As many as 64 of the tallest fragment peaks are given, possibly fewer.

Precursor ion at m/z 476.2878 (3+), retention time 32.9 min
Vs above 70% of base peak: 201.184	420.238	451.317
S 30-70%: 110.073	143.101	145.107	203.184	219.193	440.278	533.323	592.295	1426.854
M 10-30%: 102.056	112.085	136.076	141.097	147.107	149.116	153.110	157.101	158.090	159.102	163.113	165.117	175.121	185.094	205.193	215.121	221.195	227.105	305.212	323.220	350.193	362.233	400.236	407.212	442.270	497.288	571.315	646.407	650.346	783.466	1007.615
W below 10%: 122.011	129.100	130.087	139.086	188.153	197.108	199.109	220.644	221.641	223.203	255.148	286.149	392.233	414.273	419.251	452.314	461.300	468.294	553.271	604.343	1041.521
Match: [+304.2054]-DLAGRLPAGPR - 98%
PTMs: an iTRAQ 8-plex tag on the N-terminus | Calculated monoisotopic mass: 1425.8359 Da | Error: +4.0 ppm | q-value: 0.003 | Source protein: Prohibitin-2 (PHB2, Q99623) | Species: Homo sapiens
Peak annotations:
- 175.121: y(1) +R
- 400.236: y(4) +AGP
- 497.288: y(5) +P
- 1007.615: y(10)
- 420.238: b(1) +[+304.2054]-D
- 533.323: b(2) +L
- 158.090: y(1)-NH3
- 255.148: y(2)-NH3
- 1426.854: precursor
- 305.212: whole tag

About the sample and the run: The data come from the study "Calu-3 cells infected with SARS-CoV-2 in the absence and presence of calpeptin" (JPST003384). Source organism: Homo sapiens. Sample conditions: strain: Calu-3; material: cells. Proteins were subjected to digestion with trypsin. Instrument: TripleTOF 5600.